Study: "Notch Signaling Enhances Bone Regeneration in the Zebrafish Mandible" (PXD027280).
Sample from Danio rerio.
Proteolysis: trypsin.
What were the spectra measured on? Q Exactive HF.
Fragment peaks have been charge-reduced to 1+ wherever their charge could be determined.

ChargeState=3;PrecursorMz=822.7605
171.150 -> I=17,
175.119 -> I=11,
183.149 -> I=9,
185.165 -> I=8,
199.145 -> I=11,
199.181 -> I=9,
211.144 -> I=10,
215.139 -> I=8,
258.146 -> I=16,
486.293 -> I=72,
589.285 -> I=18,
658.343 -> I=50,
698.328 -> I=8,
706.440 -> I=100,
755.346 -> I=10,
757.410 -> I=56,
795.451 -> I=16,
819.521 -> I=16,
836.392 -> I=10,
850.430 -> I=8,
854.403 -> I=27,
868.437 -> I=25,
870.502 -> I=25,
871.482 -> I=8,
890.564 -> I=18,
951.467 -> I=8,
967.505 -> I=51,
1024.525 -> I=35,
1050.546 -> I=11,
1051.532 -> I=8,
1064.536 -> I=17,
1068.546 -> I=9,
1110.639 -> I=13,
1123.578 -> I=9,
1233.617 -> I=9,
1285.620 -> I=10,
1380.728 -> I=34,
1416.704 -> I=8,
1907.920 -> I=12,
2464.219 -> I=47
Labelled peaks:
y4 486.293
y6 658.343
y7 757.410
y8 870.502
y12 1285.620
b2 199.145
b7 755.346
b8 868.437
b9 967.505
b10 1068.546
y2-H2O 258.146
b8-H2O 850.430
b10-H2O 1050.546
a2 171.150
internal-PL-CO 183.149
internal-PL 211.144
internal-TL 215.139
Sequence: VVATC[+57.0215]HSLVTLDDGQLVGDPLEK
Posterior probability: 90%
Mods: carbamidomethylation on C5 | Elemental formula: C106H176N28O37S | Matched intensity: 47% | Backbone bonds with an ion: 10 of 22 | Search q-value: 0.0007 | From protein: Endoplasmic reticulum transmembrane helix translocase (atp13a1, F1R1X4) | Residues: 545-567 | Precursor neutral mass: 2465.260 Da | Order not shown by the fragments: A3-S7, D12-Q15, G18-D19, P20-K23